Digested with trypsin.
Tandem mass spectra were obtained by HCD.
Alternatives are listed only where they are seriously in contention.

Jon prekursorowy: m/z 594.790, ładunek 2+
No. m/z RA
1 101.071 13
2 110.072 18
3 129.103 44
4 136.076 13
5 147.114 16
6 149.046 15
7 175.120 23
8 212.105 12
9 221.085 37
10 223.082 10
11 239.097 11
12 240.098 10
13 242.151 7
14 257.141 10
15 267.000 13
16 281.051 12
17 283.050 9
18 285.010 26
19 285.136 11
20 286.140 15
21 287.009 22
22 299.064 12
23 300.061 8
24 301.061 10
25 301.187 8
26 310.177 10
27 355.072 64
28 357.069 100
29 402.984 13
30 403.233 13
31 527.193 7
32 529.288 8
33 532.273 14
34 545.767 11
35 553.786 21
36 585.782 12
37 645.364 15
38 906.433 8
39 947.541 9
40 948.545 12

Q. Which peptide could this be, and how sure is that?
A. QGPNM(ox)LEIDR (99%)

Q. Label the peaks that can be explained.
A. 175.12 [y1], 403.23 [y3], 532.27 [y4], 645.36 [y5], 906.43 [y7], 527.19 [b5-NH3], 101.07 [a1], 585.78 [precursor-H2O++]

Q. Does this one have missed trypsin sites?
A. Zero.

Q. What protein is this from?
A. Large ribosomal subunit protein mL38 (MRPL35, Q06678), residues 303 to 312.